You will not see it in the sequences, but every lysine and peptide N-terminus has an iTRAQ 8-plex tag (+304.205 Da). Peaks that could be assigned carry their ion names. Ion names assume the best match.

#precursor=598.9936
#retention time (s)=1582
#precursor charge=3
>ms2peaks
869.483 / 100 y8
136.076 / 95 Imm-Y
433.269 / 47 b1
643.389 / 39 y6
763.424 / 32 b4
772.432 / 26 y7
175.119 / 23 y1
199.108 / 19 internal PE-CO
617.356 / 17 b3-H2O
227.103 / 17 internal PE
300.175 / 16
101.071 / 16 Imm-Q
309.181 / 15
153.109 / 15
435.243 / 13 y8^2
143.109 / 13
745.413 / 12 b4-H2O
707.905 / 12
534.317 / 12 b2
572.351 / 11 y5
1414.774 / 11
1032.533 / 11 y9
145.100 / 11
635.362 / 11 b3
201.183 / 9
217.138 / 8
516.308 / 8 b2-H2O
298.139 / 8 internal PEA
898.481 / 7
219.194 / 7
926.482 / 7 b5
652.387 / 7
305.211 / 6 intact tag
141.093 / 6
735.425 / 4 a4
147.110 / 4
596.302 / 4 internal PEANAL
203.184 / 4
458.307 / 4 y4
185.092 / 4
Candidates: {"QTTQYPEANALVR": "99%"}
PTMs: only the fixed ones
Chemical formula: C71[13C]7H127N22[15N]O25
Theoretical neutral mass: 1793.9579 Da
Explained intensity: 79%
Backbone bonds with an ion: 10 of 12
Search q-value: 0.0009
Measured neutral mass: 1793.959 Da

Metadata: Plasma/serum diluted in PBS, differential centrifugation, ultracentrifugation at 160,000 x g with 0.22 µm filtration to isolate sEVs; trypsin digestion, iTRAQ 8-plex labelling, two-dimensional LC, Q Exactive Orbitrap DDA top 20. The protease here was trypsin. The mass spectrometer was Q Exactive.